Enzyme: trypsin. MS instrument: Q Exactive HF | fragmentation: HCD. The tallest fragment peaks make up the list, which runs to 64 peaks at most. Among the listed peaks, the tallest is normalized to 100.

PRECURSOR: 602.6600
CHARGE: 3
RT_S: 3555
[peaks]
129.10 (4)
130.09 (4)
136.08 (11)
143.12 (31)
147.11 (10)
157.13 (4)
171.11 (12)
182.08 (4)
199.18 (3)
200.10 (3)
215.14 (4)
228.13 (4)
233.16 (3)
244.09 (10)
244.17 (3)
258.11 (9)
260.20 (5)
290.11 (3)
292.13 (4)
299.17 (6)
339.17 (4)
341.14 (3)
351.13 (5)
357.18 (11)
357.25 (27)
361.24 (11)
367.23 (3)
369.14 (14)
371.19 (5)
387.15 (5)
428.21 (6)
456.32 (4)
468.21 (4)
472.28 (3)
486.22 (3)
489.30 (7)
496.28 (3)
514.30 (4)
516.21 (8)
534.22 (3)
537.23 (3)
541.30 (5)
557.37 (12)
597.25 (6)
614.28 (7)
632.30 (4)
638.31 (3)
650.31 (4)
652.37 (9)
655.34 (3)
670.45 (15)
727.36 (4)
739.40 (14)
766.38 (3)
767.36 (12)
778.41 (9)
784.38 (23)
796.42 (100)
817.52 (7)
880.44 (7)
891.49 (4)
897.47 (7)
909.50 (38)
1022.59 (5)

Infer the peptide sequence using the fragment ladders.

With a charge of 3+, the precursor at m/z 602.6600 amounts to 1804.958 Da as a neutral molecule.

From the C-terminus, the y series, with water plus one proton (19.018) as its origin:
y1 147.11: +128.09 = K
y2 260.20: +113.09 = L/I
y3 361.24: +101.04 = T
y4 489.30: +128.06 = Q
y5 652.37: +163.07 = Y
y6 739.40: +87.03 = S
y7 796.42: +57.02 = G
y8 909.50: +113.08 = L/I
y9 1022.59: +113.09 = L/I
Delta mass, final y ion to intact peptide (MH+): 783.38 = a gap, left open

b series, N-terminal end first, starting from the mass of a proton (1.007):
b2 171.11: +170.10 = a mass that would fit A + V, or G + L/I
b3 299.17: +128.06 = Q
b4 428.21: +129.04 = E
b5 541.30: +113.09 = L/I
b6 655.34: +114.04 = N
b7 784.38: +129.04 = E
b8 897.47: +113.09 = L/I

What the steps support is (170.10 Da)QELNELLGSYQTLK; they leave the rest open. L stands for leucine or isoleucine, which have the same mass.

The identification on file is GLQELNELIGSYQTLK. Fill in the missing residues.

170.10 Da is GL, whose residues add up to 170.106.
Calculated mass 1804.957 Da; observed 1804.958 Da.

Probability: 0.99
Peak annotations: 129.10 (y1-H2O), 130.09 (y1-NH3), 136.08 (imm. Y), 143.12 (a2), 147.11 (y1), 171.11 (b2), 215.14 (int(TL)), 228.13 (int(LN)), 244.09 (int(NE)), 258.11 (int(QE)), 260.20 (y2), 292.13 (int(YQ)), 299.17 (b3), 339.17 (int(ELN-H2O)), 357.18 (int(ELN)), 361.24 (y3), 371.19 (int(LQE)), 428.21 (b4), 472.28 (y4-NH3), 486.22 (int(ELNE)), 489.30 (y4), 541.30 (b5), 638.31 (b6-NH3), 652.37 (y5), 655.34 (b6), 739.40 (y6), 766.38 (b7-H2O), 767.36 (b7-NH3), 778.41 (y7-H2O), 784.38 (b7), 796.42 (y7), 880.44 (b8-NH3), 891.49 (y8-H2O), 897.47 (b8), 909.50 (y8), 1022.59 (y9)